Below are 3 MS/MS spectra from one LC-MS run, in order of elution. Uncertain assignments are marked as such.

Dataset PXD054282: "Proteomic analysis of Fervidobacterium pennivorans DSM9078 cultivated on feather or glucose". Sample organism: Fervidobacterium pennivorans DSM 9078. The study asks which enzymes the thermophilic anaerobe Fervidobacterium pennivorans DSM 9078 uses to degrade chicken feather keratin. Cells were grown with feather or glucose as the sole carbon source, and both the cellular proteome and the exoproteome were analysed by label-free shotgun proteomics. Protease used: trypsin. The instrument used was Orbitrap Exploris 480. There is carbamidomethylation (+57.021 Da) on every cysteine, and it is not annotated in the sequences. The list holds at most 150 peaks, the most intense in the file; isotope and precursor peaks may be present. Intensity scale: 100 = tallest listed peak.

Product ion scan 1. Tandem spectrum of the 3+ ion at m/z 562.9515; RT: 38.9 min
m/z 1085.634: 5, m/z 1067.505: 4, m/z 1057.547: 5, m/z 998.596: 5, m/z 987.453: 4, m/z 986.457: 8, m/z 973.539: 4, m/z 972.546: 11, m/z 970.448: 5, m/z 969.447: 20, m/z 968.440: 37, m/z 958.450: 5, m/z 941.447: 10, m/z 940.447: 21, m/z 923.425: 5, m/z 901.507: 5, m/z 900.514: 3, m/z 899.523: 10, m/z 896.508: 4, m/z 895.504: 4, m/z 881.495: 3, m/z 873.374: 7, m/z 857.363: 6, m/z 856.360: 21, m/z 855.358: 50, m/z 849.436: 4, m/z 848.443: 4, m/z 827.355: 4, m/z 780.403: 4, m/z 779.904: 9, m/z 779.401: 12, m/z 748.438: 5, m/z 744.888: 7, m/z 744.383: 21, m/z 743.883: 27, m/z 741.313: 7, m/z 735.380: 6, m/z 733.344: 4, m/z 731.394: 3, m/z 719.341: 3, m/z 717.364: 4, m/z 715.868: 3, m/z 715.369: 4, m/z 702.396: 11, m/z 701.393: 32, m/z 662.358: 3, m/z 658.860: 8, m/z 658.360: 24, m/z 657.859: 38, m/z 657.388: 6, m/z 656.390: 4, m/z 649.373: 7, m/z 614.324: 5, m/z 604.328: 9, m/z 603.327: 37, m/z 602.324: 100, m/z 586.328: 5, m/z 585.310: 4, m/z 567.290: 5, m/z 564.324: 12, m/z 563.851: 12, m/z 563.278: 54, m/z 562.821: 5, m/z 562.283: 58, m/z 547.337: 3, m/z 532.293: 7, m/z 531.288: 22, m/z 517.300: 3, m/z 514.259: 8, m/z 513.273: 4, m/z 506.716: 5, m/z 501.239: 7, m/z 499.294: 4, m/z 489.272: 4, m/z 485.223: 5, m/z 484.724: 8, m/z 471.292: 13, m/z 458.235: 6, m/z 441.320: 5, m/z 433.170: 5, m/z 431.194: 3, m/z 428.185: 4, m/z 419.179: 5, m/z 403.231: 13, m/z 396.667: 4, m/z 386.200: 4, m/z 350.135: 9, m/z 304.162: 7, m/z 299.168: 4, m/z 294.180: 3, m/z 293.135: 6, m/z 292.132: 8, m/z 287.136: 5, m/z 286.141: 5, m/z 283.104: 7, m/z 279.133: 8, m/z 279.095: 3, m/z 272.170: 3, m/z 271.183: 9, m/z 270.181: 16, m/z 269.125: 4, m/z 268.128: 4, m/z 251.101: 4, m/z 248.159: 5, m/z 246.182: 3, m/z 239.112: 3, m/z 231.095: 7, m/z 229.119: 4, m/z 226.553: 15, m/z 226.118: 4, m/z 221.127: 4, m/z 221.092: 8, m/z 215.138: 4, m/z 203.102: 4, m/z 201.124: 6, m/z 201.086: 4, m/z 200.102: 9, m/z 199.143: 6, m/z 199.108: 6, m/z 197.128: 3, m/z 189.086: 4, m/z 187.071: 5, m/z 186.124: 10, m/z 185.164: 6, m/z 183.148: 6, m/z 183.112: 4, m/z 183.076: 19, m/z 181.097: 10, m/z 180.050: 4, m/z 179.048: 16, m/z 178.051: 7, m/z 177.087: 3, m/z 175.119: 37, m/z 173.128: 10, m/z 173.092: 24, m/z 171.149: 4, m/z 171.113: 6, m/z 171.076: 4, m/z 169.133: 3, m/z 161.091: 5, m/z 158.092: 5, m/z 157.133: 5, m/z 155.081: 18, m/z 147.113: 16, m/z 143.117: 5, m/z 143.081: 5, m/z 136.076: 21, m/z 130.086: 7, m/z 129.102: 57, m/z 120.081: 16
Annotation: internal-VA-CO (143.117), y1-NH3 (158.092), internal-VA (171.113), a2 (173.092), y1 (175.119), b2-H2O (183.076), internal-AQ (200.102), b2 (201.086), internal-VE-CO (201.124), internal-VE (229.119), y2-NH3 (287.136), y2 (304.162), y3-NH3 (386.200), y3 (403.231), b8-H2O(2+) (428.185), b9-H2O(2+) (484.724), b9-H2O(2+) 13C (485.223), internal-TREN (501.239), y4-H2O (513.273), y4-NH3 (514.259), y4 (531.288), y4 13C (532.293), y5 (602.324), y5 13C (603.327), y5 13C2 (604.328), y11(2+) (657.859), y11(2+) 13C (658.360), y11(2+) 13C2 (658.860), y6 (701.393), y6 13C (702.396), y12(2+) (715.369), y12(2+) 13C (715.868), b7-H2O (741.313), y13(2+) (743.883), y13(2+) 13C (744.383), y13(2+) 13C2 (744.888), y14(2+) (779.401), y14(2+) 13C (779.904), y14(2+) 13C2 (780.403), b8-H2O (855.358), b8-H2O 13C (856.360), b8-H2O 13C2 (857.363), b8 (873.374), b9-H2O (968.440), b9-H2O 13C (969.447), b9-H2O 13C2 (970.448), b9 (986.457), b9 13C (987.453), b10-H2O (1067.505)
Shortlist: {"Q[+0.9840]AGDTRENLVAQVER": "99%"}
Modified residues: deamidation on Q1 | Intensity explained: 48% | Backbone bonds with an ion: 11 of 14

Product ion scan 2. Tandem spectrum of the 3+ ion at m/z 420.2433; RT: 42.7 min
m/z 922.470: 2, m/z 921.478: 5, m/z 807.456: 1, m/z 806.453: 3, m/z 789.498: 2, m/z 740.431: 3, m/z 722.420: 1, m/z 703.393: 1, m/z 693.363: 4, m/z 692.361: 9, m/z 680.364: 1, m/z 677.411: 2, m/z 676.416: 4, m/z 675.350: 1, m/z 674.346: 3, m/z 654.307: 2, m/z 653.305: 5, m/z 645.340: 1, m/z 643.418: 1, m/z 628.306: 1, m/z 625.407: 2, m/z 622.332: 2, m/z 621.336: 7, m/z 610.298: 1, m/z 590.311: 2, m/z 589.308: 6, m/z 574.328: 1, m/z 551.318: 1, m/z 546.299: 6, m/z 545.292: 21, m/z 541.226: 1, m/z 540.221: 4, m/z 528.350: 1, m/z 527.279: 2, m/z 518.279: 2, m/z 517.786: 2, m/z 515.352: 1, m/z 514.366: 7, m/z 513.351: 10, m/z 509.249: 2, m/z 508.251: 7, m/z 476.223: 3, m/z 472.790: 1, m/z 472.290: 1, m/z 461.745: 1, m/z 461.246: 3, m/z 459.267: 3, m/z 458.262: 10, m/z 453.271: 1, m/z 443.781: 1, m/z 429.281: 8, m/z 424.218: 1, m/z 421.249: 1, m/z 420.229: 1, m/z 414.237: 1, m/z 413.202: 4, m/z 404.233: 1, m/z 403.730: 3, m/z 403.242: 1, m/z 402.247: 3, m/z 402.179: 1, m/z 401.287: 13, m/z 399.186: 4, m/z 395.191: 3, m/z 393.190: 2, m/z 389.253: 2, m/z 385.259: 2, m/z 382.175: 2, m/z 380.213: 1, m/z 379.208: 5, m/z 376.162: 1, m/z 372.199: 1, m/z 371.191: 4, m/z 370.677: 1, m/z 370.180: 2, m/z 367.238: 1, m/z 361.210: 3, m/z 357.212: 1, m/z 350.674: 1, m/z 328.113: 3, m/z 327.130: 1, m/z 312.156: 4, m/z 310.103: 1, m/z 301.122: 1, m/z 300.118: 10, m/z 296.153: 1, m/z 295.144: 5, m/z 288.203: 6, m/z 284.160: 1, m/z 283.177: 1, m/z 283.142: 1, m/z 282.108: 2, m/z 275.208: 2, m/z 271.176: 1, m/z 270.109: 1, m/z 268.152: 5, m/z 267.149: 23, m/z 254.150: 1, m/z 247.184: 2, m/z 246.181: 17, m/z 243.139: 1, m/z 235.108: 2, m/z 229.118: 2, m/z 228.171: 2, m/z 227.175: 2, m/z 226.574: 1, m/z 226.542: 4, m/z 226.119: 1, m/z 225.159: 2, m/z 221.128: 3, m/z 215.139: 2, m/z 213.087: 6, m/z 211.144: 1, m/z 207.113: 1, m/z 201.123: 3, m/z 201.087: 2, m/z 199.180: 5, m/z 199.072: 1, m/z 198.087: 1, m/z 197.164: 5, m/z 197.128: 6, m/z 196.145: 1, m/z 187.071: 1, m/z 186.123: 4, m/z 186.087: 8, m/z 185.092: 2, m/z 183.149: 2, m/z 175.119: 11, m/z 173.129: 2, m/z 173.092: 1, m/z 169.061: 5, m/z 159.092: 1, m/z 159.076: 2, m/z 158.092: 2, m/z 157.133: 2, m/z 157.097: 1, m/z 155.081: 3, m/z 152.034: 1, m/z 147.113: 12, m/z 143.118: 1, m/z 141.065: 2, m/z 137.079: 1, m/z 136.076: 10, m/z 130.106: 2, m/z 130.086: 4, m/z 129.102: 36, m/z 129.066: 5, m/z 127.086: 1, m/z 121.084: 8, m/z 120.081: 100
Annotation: y1-H2O (129.102), y1-NH3 (130.086), y1-H2O 13C (130.106), Y immonium (136.076), Y immonium 13C (137.079), y1 (147.113), a2 (173.129), b2 (201.123), prec-H2O(3+) (414.237), y7(2+) (443.781), y8(2+) (472.290), y8(2+) 13C (472.790), y4 (513.351), y5 (676.416), y6 (789.498)
Shortlist: {"LSDGPLYPLRK": "70%", "another sequence or form": "30%"}

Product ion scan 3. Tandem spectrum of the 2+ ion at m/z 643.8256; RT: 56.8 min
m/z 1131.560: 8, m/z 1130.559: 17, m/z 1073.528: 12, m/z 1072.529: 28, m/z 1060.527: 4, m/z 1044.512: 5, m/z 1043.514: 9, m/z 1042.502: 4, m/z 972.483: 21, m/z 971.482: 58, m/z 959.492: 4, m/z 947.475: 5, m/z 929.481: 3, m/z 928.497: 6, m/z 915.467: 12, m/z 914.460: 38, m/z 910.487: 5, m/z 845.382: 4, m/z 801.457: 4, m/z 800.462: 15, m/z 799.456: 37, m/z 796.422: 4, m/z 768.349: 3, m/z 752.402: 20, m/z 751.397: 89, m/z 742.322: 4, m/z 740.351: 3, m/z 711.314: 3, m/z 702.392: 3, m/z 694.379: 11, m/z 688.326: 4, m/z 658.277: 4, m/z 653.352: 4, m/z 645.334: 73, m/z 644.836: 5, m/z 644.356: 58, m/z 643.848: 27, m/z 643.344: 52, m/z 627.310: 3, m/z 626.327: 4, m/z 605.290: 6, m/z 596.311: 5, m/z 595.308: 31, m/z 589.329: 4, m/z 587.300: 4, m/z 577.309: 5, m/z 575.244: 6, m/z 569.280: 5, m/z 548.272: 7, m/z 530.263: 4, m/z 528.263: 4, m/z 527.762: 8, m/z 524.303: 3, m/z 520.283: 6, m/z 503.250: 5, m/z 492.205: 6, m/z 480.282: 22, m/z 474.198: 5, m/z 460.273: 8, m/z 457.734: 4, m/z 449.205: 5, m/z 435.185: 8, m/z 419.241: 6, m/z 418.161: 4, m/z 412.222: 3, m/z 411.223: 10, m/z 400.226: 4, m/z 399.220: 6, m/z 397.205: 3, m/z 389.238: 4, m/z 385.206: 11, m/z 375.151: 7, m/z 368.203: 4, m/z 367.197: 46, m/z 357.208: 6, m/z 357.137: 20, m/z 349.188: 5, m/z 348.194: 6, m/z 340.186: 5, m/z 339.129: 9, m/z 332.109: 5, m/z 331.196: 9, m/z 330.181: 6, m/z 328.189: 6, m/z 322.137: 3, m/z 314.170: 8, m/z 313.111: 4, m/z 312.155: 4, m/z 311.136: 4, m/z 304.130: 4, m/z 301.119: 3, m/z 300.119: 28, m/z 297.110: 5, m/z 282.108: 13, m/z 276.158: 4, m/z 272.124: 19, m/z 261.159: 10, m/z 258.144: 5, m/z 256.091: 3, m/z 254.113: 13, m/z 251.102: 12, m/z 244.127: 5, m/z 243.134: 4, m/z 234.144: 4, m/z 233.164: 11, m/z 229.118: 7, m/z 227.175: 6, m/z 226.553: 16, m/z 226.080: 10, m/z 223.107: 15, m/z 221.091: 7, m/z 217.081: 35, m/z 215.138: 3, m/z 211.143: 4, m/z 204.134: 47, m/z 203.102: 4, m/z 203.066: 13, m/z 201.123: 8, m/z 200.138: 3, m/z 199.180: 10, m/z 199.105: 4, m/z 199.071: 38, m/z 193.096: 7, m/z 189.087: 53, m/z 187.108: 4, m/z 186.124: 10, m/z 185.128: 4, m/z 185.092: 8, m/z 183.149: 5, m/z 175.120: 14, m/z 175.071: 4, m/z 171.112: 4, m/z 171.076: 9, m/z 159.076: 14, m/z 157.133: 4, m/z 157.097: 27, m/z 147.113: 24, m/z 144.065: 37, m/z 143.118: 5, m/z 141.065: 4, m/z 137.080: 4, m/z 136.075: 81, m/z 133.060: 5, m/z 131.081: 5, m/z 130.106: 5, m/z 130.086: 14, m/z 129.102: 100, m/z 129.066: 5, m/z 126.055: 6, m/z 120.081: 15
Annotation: a2 (129.102), y1-NH3 (130.086), a2 13C (130.106), y1 (147.113), b2 (157.097), b3 (244.127), y2-H2O (258.144), y2 (276.158), y3 (389.238), y4 (460.273), y6 (702.392), y7 (799.456), y7 13C (800.462), y8-H2O (910.487), y8 (928.497), y9 (1043.514), y9 13C (1044.512), y10 (1130.559), y10 13C (1131.560)
Shortlist: {"GVSDEPLEAIEK": "95%"}
Modified residues: none | Intensity explained: 16% | Backbone bonds with an ion: 9 of 11